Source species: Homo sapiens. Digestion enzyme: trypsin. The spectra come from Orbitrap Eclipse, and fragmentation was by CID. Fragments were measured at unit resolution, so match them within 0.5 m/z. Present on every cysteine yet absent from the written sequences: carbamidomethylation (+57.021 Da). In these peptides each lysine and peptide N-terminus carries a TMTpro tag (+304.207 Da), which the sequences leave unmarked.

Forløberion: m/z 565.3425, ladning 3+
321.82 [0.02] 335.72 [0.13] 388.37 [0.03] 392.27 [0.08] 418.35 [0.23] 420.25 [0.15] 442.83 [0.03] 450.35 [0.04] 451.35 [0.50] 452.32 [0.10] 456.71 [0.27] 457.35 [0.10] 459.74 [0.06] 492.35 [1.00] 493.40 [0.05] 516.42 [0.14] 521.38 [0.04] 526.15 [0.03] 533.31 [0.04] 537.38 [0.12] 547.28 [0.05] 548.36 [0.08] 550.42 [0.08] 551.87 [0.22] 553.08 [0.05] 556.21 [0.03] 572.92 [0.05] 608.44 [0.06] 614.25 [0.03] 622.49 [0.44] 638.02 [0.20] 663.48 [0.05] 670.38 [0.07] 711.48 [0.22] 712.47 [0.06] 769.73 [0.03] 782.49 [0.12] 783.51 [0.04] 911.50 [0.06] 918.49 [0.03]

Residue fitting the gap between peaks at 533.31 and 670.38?
The residue mass of histidine (H) is 137.06, which matches the gap of 137.07.

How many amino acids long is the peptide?
It has 9 residues.

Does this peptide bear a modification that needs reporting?
No modification to report.

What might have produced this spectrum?
1) DLHLEAFLK	99%

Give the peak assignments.
335.72: b3^2
420.25: b1
451.35: y1
452.32: y1 13C
456.71: b5^2 or y5^2
492.35: b6^2
533.31: b2
622.49: b8^2
638.02: y8^2
670.38: b3
711.48: y3
712.47: y3 13C
782.49: y4
911.50: y5

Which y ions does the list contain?
y1, y3, y4, y5 and y8.

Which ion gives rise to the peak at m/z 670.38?
The peak at m/z 670.38 is the ion b3, which here means the first 3 residues (DLH), charge 1+.

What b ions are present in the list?
b1, b2, b3, b6 and b8.

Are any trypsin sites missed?
There are none.